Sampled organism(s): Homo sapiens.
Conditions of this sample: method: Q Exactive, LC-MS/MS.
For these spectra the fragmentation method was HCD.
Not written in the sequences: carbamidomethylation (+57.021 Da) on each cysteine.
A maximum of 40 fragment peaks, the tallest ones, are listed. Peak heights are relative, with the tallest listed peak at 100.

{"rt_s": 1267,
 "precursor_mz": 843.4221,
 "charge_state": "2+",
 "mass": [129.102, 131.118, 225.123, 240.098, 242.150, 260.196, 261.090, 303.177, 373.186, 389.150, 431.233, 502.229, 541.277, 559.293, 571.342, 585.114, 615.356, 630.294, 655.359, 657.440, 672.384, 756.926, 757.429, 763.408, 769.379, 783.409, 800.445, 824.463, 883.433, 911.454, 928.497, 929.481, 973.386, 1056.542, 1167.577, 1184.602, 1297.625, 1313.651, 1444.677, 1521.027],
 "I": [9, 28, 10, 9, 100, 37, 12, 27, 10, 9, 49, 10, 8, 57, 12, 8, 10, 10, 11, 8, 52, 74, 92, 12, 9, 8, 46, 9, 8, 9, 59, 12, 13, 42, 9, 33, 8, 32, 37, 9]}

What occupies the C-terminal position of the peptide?
The residue is glutamine (Q).

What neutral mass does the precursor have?
Applying (m/z − 1.00728) × 2 yields 1684.830 Da.

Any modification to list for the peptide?
No modification to report.

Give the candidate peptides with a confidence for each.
{"LQMEQQQQLQQRQ": "99%"}

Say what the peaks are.
303.177 -> y2 | 431.233 -> y3 | 559.293 -> y4 | 672.384 -> y5 | 800.445 -> y6 | 928.497 -> y7 | 1056.542 -> y8 | 1184.602 -> y9 | 1313.651 -> y10 | 1444.677 -> y11 | 242.150 -> b2 | 373.186 -> b3 | 502.229 -> b4 | 630.294 -> b5 | 655.359 -> y5-NH3 | 783.409 -> y6-NH3 | 911.454 -> y7-NH3 | 1167.577 -> y9-NH3 | 225.123 -> b2-NH3 | 261.090 -> int(ME) | 389.150 -> int(QME)

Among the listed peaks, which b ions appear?
b2, b3, b4 and b5.

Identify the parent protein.
Mitochondrial import receptor subunit TOM22 homolog (TOMM22, Q9NS69), residues 106 to 118.